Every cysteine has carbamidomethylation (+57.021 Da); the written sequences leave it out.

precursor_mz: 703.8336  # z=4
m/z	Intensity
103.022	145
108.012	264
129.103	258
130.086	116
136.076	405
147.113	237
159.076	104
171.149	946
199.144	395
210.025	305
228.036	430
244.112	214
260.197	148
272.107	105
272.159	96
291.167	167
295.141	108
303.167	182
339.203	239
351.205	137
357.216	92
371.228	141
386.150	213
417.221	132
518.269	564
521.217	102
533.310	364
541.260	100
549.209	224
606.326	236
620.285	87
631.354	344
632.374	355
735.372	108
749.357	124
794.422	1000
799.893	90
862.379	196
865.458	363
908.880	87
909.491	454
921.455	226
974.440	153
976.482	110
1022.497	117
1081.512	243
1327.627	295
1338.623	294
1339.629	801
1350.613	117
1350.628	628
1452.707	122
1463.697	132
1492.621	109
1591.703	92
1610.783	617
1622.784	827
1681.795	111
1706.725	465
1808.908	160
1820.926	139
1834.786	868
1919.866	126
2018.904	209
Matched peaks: 417.221 y3 +NQR, 518.269 y4 +T, 631.354 y5 +L, 794.422 y6 +Y, 865.458 y7 +A, 1492.621 b13, 1591.703 b14 +V, 1706.725 b15 +D, 1834.786 b16 +Q, 974.440 b17^2+ +L, 2018.904 b18 +A, 159.076 a2, 136.076 Imm-Y
Best hit: ADKAYQDGEDQRDVDQLAYLTNQR
Estimated probability: 90%
Modifications: none | Formula: C117H182N36O45 | Calculated mass: 2811.3060 Da | Precursor mass error: -0.2 ppm | Matched intensity: 28% | Backbone bonds with an ion: 9 of 23 | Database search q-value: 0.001

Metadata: Enzyme: trypsin. Fragment peaks have been charge-reduced to 1+ wherever their charge could be determined.